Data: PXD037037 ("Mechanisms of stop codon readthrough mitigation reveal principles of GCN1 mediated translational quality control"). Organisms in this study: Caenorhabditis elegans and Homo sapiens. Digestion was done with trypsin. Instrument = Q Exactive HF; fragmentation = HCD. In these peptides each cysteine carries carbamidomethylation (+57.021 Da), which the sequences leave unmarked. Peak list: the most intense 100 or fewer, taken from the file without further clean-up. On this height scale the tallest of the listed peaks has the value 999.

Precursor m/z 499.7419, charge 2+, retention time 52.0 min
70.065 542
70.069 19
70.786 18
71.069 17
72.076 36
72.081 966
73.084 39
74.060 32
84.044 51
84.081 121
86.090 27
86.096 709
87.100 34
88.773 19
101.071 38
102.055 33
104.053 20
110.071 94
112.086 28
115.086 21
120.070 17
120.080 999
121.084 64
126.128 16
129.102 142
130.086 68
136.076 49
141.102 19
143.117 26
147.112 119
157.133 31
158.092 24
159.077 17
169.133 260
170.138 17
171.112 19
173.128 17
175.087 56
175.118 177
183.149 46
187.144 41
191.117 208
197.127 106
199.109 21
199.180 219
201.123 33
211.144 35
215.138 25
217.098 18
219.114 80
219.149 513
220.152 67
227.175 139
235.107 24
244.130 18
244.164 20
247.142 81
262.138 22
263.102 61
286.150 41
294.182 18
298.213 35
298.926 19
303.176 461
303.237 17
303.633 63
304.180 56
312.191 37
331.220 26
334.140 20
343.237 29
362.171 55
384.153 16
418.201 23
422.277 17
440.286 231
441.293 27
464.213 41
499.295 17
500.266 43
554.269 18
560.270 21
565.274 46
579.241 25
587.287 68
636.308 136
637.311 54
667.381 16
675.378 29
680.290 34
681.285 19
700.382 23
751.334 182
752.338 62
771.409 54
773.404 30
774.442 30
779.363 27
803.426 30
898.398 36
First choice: VFDAFDQR at M+1
P(correct): 0.90
Modifications: none; Bonds covered: 7 of 7
Assignments: y1+ (175.118), y2+ (303.176), y3+ (418.201), y4+ (565.274), y5+ (636.308), y6+ (751.334), y7+ (898.398), b2+ (247.142), b3+ (362.171), y1-NH3+ (158.092), y2-NH3+ (286.150), a2+ (219.149), int AF-CO (191.117), int AF (219.114), int FD-CO (235.107), int FD (263.102), int FDA (334.140), imm. V (72.081), imm. Q-NH3 (84.044), imm. Q (101.071), imm. R-NH3 (112.086), imm. F (120.080), imm. V isotope (73.084), imm. F isotope (121.084), a2+ isotope (220.152), y2+ isotope (304.180), y5+ isotope (637.311), y6+ isotope (752.338)